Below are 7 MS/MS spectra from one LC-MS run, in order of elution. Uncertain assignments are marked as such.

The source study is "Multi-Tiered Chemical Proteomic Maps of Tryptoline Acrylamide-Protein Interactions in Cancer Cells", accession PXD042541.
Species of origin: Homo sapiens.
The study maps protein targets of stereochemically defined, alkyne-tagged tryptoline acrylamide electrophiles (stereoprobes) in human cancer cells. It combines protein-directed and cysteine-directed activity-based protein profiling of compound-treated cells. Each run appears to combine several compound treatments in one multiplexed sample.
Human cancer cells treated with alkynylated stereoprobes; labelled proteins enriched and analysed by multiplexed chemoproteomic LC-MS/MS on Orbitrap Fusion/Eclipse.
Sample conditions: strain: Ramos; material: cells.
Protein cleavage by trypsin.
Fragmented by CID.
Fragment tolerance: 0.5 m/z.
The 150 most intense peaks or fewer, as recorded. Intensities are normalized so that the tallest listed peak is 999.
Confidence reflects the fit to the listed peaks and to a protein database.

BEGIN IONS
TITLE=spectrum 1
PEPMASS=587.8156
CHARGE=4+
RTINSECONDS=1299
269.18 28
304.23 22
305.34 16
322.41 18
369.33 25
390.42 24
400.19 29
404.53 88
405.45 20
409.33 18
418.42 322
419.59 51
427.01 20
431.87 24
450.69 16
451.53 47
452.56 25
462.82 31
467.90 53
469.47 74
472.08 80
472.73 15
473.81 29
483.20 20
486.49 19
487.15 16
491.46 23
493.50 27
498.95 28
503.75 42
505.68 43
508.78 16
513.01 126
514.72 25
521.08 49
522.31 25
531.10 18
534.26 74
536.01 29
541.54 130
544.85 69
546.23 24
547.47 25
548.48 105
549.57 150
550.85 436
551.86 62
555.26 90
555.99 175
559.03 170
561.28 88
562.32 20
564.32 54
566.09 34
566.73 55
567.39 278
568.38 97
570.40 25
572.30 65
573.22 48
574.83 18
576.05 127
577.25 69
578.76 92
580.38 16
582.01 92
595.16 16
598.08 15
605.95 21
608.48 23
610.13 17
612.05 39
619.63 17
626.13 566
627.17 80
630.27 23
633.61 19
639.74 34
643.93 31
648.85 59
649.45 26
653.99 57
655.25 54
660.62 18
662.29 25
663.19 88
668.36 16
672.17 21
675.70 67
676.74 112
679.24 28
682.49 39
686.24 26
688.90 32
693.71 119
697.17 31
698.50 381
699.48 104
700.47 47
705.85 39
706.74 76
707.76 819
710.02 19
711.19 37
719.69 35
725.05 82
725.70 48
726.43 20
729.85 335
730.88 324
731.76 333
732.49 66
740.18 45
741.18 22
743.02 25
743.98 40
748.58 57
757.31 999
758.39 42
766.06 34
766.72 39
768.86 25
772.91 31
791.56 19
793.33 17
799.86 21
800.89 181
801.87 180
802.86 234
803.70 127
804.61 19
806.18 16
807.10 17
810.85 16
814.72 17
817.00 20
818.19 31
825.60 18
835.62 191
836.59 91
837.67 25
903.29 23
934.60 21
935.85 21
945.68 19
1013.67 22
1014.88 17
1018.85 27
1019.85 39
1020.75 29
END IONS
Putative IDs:
#1 [+304.2071]-K[+304.2071]AESPEYVHMYTQR via the M+1 peak | 0.99
Ions assigned: 404.53 y3, 405.45 y3 isotope, 418.42 y6++, 513.01 b4++, 549.57 y8++, 550.85 b9+++, 567.39 y4, 568.38 y4 isotope, 626.13 b6++, 698.50 y5, 699.48 y5 isotope, 707.76 b7++, 757.31 b8++, 835.62 y6, 836.59 y6 isotope, 934.60 y7

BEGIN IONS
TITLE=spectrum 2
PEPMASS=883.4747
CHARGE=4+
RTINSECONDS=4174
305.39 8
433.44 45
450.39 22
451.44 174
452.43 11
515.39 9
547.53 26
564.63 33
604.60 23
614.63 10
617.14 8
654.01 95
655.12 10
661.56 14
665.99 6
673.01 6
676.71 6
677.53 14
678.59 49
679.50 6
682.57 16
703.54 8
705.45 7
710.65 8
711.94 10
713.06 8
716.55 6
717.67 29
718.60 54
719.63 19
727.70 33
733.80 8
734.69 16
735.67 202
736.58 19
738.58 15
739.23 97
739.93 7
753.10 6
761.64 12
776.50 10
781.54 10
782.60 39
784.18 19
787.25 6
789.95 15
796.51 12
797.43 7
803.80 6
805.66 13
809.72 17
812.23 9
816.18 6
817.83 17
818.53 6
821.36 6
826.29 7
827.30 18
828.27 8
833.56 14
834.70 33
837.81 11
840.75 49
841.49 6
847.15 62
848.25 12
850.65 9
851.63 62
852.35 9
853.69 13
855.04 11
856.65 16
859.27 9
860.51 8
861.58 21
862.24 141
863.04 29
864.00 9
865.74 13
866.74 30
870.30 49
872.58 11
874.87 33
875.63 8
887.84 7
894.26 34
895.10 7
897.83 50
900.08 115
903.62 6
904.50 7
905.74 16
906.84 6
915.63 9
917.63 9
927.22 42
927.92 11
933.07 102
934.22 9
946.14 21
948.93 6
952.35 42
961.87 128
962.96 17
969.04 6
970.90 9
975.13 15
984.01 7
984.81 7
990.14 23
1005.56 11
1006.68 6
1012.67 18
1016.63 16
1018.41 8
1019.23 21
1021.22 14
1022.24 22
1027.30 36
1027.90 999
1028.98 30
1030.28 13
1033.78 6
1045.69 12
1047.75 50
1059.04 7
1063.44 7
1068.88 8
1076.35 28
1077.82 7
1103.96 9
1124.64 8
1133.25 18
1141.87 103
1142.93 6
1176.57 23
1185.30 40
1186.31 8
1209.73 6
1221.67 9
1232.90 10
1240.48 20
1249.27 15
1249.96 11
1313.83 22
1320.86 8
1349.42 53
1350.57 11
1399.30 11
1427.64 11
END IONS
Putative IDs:
#1 [+304.2071]-QK[+304.2071]PMNVGLSETQN[+0.9840]GGMSQEAVGNIK[+304.2071] | 0.75
#2 [+304.2071]-QK[+304.2071]PMNVGLSETQ[+0.9840]NGGMSQEAVGNIK[+304.2071] | 0.10
#3 [+304.2071]-QK[+304.2071]PMN[+0.9840]VGLSETQNGGMSQEAVGNIK[+304.2071] | 0.05
Same sequence; the site is what is uncertain.
Ions assigned, taking the likeliest candidate: 451.44 y1, 452.43 y1 isotope, 564.63 y2, 604.60 b5++, 654.01 b6++, 678.59 y3, 679.50 y3 isotope, 717.67 y4-H2O, 718.60 y4-NH3, 719.63 y4-NH3 isotope, 735.67 y4, 736.58 y4 isotope, 739.23 b8++ or y12-H2O++, 782.60 b9++, 834.70 y5, 847.15 b10++, 897.83 b11++, 961.87 b12++, 1027.90 y17++ or y24-H2O+++, 1047.75 b14++, 1141.87 b16++, 1185.30 b17++, 1313.83 b19++, 1349.42 b20++

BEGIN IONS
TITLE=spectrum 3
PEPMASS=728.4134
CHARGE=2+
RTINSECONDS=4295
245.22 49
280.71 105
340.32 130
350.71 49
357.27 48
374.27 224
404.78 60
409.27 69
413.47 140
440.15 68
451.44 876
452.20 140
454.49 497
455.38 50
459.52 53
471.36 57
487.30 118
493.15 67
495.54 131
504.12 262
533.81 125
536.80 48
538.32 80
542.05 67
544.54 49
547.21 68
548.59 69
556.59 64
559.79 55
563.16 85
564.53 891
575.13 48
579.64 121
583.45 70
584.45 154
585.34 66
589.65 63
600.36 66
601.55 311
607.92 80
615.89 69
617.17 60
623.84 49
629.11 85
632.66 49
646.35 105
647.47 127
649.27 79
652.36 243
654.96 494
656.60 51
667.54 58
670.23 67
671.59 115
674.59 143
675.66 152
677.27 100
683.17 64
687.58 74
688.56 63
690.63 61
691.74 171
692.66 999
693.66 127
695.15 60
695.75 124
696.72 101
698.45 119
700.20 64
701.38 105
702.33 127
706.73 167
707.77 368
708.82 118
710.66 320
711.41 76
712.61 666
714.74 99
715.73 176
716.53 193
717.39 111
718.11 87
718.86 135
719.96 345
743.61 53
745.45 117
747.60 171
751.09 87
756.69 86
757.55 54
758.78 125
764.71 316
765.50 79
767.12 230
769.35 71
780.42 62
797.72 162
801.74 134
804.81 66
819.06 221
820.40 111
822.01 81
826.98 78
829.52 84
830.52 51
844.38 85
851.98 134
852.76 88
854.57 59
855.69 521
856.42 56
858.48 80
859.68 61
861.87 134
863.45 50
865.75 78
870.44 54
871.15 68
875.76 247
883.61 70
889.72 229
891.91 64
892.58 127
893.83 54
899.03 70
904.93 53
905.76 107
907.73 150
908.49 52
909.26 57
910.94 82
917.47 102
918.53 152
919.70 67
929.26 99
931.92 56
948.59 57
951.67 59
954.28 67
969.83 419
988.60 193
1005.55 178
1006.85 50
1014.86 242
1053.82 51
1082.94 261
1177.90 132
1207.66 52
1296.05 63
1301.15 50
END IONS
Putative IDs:
#1 FPELNYQLK[+304.2071] | 0.99
Ions assigned: 245.22 b2, 374.27 b3, 451.44 y1, 487.30 b4, 564.53 y2, 583.45 b5-H2O, 584.45 b5-NH3, 585.34 b5-NH3 isotope, 601.55 b5, 654.96 y8++, 674.59 y3-H2O, 675.66 y3-NH3, 692.66 y3, 693.66 y3 isotope, 747.60 b6-NH3, 764.71 b6, 855.69 y4, 892.58 b7, 969.83 y5, 988.60 b8-NH3, 1005.55 b8, 1082.94 y6

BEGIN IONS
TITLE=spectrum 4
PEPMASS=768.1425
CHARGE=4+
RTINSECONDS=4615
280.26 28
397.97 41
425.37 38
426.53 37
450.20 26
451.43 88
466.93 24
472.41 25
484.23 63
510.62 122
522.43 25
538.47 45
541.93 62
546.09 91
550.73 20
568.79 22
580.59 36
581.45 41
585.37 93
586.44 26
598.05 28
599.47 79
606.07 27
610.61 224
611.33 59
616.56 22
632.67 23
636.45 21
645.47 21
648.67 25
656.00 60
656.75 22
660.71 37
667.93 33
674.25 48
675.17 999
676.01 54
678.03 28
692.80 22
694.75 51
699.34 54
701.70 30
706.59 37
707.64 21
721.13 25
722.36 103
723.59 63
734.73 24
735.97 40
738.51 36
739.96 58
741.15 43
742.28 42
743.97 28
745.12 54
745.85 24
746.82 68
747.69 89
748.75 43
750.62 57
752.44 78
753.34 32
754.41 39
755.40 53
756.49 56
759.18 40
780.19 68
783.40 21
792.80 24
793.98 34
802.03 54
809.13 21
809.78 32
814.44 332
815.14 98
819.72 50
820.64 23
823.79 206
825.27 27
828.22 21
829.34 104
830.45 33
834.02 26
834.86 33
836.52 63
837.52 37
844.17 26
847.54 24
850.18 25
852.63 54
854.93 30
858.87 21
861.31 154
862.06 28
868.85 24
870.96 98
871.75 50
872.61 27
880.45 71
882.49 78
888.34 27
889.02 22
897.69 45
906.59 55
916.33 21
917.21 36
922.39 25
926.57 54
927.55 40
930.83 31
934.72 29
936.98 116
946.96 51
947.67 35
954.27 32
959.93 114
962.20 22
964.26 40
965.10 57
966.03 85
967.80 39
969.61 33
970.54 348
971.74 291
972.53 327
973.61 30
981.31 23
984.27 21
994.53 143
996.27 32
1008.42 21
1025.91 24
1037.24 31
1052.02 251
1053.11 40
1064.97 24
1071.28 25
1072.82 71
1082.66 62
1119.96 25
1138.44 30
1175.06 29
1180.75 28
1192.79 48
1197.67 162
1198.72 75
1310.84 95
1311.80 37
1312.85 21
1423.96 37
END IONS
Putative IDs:
#1 [+304.2071]-GK[+304.2071]GPAAEEPLSLLDDMNHC[+57.0215]YSR via the M+1 peak | 0.99
Ions assigned: 425.37 y3, 510.62 b5++, 546.09 b6++, 585.37 y4, 586.44 y4 isotope, 610.61 b7++, 675.17 b8++, 722.36 y5, 814.44 b11-H2O++, 823.79 b11++ or a3, 836.52 y6, 837.52 y6 isotope, 861.31 y14++, 994.53 b14++, 1052.02 b15++, 1082.66 y8, 1197.67 y9, 1198.72 y9 isotope, 1310.84 y10, 1311.80 y10 isotope

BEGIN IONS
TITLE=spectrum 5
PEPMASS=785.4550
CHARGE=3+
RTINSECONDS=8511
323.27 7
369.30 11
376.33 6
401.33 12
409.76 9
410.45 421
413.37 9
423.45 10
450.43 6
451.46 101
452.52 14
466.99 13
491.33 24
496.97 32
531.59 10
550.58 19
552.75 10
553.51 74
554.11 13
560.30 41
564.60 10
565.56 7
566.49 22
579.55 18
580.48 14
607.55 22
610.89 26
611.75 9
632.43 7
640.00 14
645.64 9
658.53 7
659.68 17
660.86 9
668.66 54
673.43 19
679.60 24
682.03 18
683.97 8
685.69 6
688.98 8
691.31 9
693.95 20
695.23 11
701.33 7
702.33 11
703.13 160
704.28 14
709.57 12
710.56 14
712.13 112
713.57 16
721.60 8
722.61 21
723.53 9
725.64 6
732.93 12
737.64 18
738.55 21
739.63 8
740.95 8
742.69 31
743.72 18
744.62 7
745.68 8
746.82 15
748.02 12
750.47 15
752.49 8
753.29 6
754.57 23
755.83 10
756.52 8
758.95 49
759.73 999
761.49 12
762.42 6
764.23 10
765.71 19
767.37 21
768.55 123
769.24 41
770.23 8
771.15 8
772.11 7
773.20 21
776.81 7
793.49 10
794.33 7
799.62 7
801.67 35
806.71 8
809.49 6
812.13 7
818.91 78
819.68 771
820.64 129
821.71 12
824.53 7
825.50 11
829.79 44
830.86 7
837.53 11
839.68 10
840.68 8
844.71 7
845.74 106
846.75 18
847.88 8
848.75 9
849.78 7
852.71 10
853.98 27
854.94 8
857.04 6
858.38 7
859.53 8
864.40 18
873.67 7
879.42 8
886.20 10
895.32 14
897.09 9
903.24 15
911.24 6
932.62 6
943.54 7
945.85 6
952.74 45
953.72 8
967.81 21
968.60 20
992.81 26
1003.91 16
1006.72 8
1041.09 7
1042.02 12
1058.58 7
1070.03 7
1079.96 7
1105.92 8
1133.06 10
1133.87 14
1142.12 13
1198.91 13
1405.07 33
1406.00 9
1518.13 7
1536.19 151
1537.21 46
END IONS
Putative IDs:
#1 [+304.2071]-LIQSVFLDDSIPN[+0.9840]GVK[+304.2071] | 0.75
Ions assigned: 410.45 y5++, 451.46 y1, 452.52 y1 isotope, 607.55 y3, 610.89 b8++, 668.66 b9++, 703.13 b10-H2O++, 712.13 b10++, 722.61 y4, 723.53 y4 isotope, 759.73 b11-H2O++, 768.55 b11++, 801.67 y5-H2O, 819.68 y5, 820.64 y5 isotope, 845.74 b5, 846.75 b5 isotope, 952.74 b15++, 992.81 b6, 1405.07 b10-H2O, 1406.00 b10-H2O isotope, 1536.19 b11, 1537.21 b11 isotope

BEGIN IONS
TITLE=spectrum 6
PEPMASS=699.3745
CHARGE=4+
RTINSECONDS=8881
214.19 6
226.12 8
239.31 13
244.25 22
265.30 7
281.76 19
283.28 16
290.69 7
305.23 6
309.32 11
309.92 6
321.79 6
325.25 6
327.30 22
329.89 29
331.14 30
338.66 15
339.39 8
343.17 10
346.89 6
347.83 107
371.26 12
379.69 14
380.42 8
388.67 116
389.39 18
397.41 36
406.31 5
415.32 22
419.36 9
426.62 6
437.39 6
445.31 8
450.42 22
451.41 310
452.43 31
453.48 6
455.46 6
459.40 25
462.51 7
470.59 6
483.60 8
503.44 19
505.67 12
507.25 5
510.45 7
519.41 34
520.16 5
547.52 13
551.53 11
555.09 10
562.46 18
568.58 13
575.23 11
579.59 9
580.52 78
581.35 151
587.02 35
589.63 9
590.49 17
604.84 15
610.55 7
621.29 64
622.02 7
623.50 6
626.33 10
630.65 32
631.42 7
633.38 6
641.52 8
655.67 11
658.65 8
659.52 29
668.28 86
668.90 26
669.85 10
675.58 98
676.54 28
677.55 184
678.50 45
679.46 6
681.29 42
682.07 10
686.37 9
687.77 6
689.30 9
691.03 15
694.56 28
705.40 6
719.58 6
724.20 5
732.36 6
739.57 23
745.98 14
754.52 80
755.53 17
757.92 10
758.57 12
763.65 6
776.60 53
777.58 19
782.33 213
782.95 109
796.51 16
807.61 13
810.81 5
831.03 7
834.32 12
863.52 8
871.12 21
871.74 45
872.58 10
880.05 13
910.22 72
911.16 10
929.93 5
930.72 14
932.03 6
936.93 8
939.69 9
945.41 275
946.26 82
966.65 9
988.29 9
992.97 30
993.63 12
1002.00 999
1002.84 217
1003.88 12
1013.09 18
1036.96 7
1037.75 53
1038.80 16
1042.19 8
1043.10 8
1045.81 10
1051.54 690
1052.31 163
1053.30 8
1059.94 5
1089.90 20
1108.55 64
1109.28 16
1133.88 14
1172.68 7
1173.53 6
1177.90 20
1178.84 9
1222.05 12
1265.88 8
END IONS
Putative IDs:
#1 NFEHLIPDAPELIHDFLVNEK[+304.2071] | 0.80
Ions assigned: 244.25 b2-H2O, 347.83 y3++, 397.41 y4++, 451.41 y1, 452.43 y1 isotope, 519.41 b9++, 580.52 y2, 587.02 y12+++, 668.28 b17+++, 677.55 y3-NH3, 678.50 y3-NH3 isotope, 681.29 y15+++, 694.56 y3, 754.52 b6, 755.53 b6 isotope, 782.33 b20+++, 871.74 b15++, 945.41 b16++, 1002.00 b17++, 1037.75 b9, 1038.80 b9 isotope, 1051.54 b18++

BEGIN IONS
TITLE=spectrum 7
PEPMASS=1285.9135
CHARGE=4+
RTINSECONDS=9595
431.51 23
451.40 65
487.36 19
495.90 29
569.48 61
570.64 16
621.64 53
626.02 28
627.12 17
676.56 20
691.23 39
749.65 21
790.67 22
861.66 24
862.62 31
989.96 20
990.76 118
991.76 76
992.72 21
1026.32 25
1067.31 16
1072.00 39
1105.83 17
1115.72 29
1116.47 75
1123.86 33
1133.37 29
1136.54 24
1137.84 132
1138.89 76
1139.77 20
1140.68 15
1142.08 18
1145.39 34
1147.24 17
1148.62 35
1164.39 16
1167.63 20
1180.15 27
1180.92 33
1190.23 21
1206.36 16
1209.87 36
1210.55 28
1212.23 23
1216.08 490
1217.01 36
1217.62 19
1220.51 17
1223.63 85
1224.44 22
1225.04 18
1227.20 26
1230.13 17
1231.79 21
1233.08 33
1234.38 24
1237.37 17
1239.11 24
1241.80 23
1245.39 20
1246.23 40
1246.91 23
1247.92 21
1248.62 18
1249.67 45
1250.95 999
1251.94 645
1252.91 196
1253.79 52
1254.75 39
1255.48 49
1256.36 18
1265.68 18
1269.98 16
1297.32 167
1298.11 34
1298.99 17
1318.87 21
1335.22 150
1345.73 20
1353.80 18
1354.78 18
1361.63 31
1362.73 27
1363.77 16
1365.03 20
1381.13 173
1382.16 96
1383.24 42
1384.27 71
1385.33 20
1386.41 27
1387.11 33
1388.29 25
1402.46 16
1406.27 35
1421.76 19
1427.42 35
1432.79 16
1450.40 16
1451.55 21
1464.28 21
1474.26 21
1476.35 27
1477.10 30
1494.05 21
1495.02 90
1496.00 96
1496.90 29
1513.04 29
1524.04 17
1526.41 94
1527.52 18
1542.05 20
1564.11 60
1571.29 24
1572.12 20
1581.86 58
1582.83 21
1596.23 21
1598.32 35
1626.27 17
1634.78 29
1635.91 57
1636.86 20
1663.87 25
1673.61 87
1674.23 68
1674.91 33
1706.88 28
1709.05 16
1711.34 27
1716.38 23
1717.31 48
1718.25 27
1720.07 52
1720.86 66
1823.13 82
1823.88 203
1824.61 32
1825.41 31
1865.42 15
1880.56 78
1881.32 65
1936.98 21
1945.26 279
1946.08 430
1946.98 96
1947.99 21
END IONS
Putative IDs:
#1 [+304.2071]-ELENAEFIPM[+15.9949]PDSPSPLSAAFSESEK[+304.2071]DTLPYEELQGLK[+304.2071] via the M+3 peak | 0.50
#2 [+304.2071]-ELENAEFIPM[+15.9949]PDSPSPLSAAFSESEK[+304.2071]DTLPYEELQ[+0.9840]GLK[+304.2071] via the M+2 peak | 0.40
The extra dalton could be deamidation or an isotope peak.
Ions assigned, taking the likeliest candidate: 621.64 y3, 676.56 b3, 749.65 y4, 790.67 b4, 861.66 b5, 990.76 b6, 1137.84 b7, 1138.89 b7 isotope, 1250.95 b8, 1251.94 b8 isotope, 1381.13 y9, 1382.16 y9 isotope, 1494.05 y10, 1495.02 b10, 1496.00 b10 isotope